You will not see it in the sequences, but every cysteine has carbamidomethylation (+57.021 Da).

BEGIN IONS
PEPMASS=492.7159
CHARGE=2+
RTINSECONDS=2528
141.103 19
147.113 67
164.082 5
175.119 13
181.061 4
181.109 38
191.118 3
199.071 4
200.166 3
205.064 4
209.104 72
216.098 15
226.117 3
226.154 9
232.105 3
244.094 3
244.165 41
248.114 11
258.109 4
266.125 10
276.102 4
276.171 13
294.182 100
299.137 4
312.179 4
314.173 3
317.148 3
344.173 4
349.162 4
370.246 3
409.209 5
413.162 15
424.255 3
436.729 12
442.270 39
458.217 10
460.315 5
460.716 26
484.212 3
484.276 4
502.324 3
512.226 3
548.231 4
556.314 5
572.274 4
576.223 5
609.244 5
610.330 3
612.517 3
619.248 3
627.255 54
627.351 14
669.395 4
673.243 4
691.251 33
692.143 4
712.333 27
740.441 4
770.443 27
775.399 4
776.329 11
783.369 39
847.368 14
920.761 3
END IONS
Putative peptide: HAGM(ox)YDFK 0.99
PTMs: oxidation on M4 | Formula: C44H61N11O13S | Monoisotopic mass: 983.4171 Da | Bonds covered: 7 of 7 | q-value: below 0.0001 | Order taken from the database: none
Interpreted peaks:
294.182 y_2
209.104 b_2
147.113 y_1
627.255 b_6-64
783.369 y_7-64
181.109 a_2
691.251 b_6
712.333 y_6-64
460.716 precursor-64^2
413.162 b_4
847.368 y_7
276.171 y_2-18
776.329 y_6
248.114 b_3-18
266.125 b_3
409.209 y_3
576.223 b_5
349.162 b_4-64
548.231 a_5
572.274 y_4
276.102 internal AGM(ox)
205.064 internal GM(ox)
673.243 b_6-18
512.226 b_5-64
Likely interfering peptide: SQTINPPTK [z=2] - b_2 216.098, b_3 317.148, y_4 442.270, y_5 556.314, y_6 669.395, y_7 770.443

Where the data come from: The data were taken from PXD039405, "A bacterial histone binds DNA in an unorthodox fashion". Sample conditions: organism: Bdellovibrio bacteriovorus; material: cells; extract: whole cell extract; method: Q Exactive, HCD, 120 min gradient. Proteins were digested with trypsin. The fragments were produced by HCD.